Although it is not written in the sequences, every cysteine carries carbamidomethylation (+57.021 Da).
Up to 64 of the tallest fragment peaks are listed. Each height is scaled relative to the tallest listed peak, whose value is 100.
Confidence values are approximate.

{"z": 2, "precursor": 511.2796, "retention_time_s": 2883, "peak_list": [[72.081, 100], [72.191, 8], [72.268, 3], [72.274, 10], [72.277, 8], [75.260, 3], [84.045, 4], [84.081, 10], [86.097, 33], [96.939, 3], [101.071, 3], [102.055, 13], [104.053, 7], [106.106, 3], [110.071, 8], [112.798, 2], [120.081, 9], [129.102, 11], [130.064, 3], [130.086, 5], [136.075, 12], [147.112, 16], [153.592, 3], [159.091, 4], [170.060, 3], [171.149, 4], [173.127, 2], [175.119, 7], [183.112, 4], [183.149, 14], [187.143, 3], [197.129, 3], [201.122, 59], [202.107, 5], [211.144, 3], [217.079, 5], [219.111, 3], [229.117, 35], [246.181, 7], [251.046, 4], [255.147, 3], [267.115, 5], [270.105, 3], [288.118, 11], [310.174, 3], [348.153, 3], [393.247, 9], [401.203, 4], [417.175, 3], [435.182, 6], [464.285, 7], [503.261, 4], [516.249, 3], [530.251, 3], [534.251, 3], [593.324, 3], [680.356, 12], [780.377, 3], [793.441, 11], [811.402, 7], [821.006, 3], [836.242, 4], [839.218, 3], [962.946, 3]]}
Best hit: VELSEAFVK
Confidence: high
Elemental formula: C47H76N10O15 | Protein match: Nitrate ABC transporter, integral membrane subunit (Modular protein) (nrtB, A0A0K2G9T2) | Residues: 114-122 | Protein's organism: Nitrospira moscoviensis | Precursor neutral mass: 1020.545 Da
Marked peaks: 147.112 -> y1, 246.181 -> y2, 393.247 -> y3, 464.285 -> y4, 593.324 -> y5, 680.356 -> y6, 793.441 -> y7, 229.117 -> b2, 129.102 -> y1-H2O, 130.086 -> y1-NH3, 201.122 -> a2, 217.079 -> SE internal, 219.111 -> AF internal, 270.105 -> SEA-H2O internal, 288.118 -> SEA internal, 348.153 -> EAF internal, 401.203 -> LSEA internal, 435.182 -> SEAF internal, 72.081 -> imm. V, 84.045 -> imm. E-H2O, 84.081 -> imm. K-NH3, 86.097 -> imm. L/I, 102.055 -> imm. E, 120.081 -> imm. F

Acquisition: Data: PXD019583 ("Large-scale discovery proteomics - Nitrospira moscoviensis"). Sample origin: Nitrospira moscoviensis. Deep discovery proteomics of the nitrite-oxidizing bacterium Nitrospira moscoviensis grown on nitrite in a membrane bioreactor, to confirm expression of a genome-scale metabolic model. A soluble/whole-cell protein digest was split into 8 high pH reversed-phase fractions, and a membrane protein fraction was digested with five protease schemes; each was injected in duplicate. Recorded for this sample: run type: fraction series; strain: M-1; genome: NZ_CP011801.1; material: cells; medium: NOB mineral salts medium with nitrite; setting: membrane bioreactor, steady state; extract: soluble protein fraction, high pH reversed-phase fractionated; fraction: high pH fraction 8. Protein digestion was performed with trypsin. Spectrometer: Q Exactive.